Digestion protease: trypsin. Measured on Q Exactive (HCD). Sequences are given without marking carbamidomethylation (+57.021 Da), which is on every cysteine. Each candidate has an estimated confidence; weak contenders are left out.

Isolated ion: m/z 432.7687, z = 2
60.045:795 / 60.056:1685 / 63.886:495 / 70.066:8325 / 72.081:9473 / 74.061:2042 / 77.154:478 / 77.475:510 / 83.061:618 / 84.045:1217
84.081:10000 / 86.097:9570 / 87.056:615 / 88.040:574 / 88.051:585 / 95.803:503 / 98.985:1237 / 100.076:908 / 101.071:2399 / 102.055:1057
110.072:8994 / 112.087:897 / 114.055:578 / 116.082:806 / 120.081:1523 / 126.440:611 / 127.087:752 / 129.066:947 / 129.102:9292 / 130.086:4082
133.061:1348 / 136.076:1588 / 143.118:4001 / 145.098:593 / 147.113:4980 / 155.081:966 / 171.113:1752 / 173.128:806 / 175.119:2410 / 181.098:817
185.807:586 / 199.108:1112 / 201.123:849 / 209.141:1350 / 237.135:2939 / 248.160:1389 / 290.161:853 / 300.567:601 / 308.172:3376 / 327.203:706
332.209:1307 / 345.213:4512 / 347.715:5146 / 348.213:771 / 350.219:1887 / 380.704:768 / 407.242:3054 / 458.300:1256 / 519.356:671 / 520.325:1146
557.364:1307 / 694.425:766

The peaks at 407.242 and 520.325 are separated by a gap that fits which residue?
The gap equals 113.083 and corresponds to leucine or isoleucine (L/I), which has a residue mass of 113.084.

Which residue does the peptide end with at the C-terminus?
K (lysine).

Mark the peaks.
70.066	P immonium
72.081	V immonium
74.061	T immonium
84.081	K-17 immonium
86.097	L/I immonium
110.072	H immonium
129.102	y1-18
130.086	y1-17
143.118	a2
147.113	y1
171.113	b2
181.098	internal PT-18
199.108	internal PT
209.141	internal VH-28
237.135	internal VH
248.160	y2
290.161	b3-18
308.172	b3
327.203	y3-18
345.213	y3
347.715	y6^2
350.219	internal HVI
407.242	b4
458.300	y4
520.325	b5
557.364	y5
694.425	y6

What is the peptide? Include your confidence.
* AVHVIPTK: near certain

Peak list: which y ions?
y1, y2, y3, y4, y5 and y6.

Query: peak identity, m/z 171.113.
The signal at m/z 171.113 is annotated b2: the first 2 residues (AV), charge 1+.

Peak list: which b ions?
b2, b3, b4 and b5.